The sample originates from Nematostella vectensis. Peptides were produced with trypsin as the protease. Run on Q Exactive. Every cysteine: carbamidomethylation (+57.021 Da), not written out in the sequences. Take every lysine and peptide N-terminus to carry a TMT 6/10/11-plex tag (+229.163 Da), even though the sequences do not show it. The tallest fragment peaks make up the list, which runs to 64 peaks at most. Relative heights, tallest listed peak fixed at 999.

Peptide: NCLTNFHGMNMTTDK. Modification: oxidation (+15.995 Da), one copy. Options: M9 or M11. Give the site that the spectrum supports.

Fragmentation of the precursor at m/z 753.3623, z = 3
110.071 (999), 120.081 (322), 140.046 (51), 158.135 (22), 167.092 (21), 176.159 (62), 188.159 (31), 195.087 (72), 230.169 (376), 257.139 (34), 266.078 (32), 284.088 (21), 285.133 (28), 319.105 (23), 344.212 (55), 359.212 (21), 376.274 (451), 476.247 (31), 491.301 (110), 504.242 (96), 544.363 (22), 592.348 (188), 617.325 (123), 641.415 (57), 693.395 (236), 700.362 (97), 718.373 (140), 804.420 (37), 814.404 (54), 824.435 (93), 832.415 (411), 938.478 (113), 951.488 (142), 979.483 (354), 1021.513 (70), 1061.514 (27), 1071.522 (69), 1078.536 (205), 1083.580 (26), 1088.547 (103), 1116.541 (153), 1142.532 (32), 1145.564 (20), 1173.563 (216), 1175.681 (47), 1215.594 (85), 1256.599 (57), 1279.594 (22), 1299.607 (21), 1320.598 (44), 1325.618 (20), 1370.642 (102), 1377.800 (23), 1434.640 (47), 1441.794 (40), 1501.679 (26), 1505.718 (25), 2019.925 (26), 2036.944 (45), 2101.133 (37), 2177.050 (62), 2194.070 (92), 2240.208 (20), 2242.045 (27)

NCLTNFHGM(ox)NMTTDK, modified at M9. y5 at 824.435, y6 at 938.478 and b10 at 1434.640 can be matched with the modification on M9, but not with it on M11.

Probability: 0.99
Peaks accounted for: 110.071 -> H immonium | 120.081 -> F immonium | 167.092 -> int HG-CO | 195.087 -> int HG | 230.169 -> cleaved tag | 257.139 -> int FH-CO | 285.133 -> int FH | 319.105 -> int GM(ox)N | 344.212 -> b1 | 376.274 -> y1 | 476.247 -> a2 | 491.301 -> y2 | 504.242 -> b2 | 592.348 -> y3 | 617.325 -> b3 | 693.395 -> y4 | 700.362 -> b4-H2O | 718.373 -> b4 | 804.420 -> a5 | 814.404 -> b5-H2O | 824.435 -> y5 | 832.415 -> b5 | 938.478 -> y6 | 951.488 -> a6 | 979.483 -> b6 | 1021.513 -> y7-CH4SO | 1078.536 -> y8-CH4SO | 1088.547 -> a7 | 1116.541 -> b7 | 1142.532 -> y8 | 1145.564 -> a8 | 1173.563 -> b8 | 1215.594 -> y9-CH4SO | 1256.599 -> b9-CH4SO | 1279.594 -> y9 | 1320.598 -> b9 | 1370.642 -> b10-CH4SO | 1434.640 -> b10 | 1501.679 -> b11-CH4SO